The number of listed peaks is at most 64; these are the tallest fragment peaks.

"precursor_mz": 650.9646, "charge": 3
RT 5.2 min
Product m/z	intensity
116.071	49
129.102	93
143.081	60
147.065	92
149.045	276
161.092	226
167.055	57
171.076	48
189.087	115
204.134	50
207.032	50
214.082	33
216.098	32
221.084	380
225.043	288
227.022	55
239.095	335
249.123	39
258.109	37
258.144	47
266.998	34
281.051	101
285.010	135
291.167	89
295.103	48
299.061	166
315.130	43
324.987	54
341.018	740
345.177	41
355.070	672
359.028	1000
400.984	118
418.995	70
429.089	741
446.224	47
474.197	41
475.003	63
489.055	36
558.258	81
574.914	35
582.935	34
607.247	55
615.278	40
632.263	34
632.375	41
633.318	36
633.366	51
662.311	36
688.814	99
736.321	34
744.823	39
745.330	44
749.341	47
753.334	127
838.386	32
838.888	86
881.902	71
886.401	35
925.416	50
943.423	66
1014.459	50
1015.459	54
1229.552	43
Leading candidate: TSSGIEFNTAGHSNQESGK (0.99)
Modifications: none
Formula: C79H123N25O33
Theoretical neutral mass: 1949.8715 Da
Error: +0.2 ppm
Intensity explained: 21%
Cleavages seen: 14 of 18
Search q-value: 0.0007
Source protein: Voltage-dependent anion-selective channel (porin, Q94920)
Residues: 34-52
Taxon: Drosophila melanogaster
Measured neutral mass: 1949.872 Da
Order taken from the database: G4-I5, N14-E16, G18-K19
Peak assignments:
mz,ion
204.134,y2
291.167,y3
662.311,y6
749.341,y7
886.401,y8
943.423,y9
1014.459,y10
558.258,y11^2
1229.552,y12
615.278,y12^2
688.814,y13^2
753.334,y14^2
838.386,y16^2
881.902,y17^2
925.416,y18^2
189.087,b2
446.224,b5
129.102,y1-H2O
744.823,y14-NH3^2
171.076,b2-H2O
258.109,b3-H2O
315.130,b4-H2O
161.092,a2
745.330,y14-NH3^2 iso1
1015.459,y10 iso1

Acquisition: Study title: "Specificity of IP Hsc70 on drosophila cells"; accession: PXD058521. Species of origin: Drosophila melanogaster. Conditions of this sample: material: cells. Peptides were generated by digestion with trypsin. Fragmentation: HCD; instrument: Q Exactive HF.